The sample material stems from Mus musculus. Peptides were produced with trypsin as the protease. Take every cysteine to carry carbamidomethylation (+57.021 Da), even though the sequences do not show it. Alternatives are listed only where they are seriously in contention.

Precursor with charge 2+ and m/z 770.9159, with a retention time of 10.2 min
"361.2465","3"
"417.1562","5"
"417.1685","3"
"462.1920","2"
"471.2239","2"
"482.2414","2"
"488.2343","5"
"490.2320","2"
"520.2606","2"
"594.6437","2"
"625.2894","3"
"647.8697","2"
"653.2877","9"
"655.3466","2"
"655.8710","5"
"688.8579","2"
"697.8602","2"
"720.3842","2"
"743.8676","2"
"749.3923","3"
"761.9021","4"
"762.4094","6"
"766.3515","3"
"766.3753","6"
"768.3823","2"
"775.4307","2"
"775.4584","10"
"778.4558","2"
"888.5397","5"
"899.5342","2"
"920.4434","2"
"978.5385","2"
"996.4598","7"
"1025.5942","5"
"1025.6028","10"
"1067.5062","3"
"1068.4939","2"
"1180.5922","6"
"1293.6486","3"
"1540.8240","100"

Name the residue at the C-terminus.
K, lysine.

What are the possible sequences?
TEEGVHITEALITK 99%

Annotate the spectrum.
y3 361.2465 | b4 417.1562 | b6 653.2877 | y12^2+ 655.8710 | b13-18^2+ 688.8579 | b13^2+ 697.8602 | y13^2+ 720.3842 | p-18^2+ 761.9021 | p-17^2+ 762.4094 | b7 766.3753 | y7 775.4584 | y8 888.5397 | b9 996.4598 | y9 1025.6028 | b10 1067.5062 | b11 1180.5922 | b12 1293.6486 | p 1540.8240

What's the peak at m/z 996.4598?
Identity of m/z 996.4598: b9 - the first 9 residues (TEEGVHITE), charge 1+.

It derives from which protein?
Leucine-rich repeat-containing protein 46 (Lrrc46, Q9DAP0), residues 15 to 28.

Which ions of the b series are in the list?
b4, b6, b7, b9, b10, b11, b12 and b13.

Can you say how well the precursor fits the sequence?
m/z calculated: 770.9145. Resulting error: +1.8 ppm.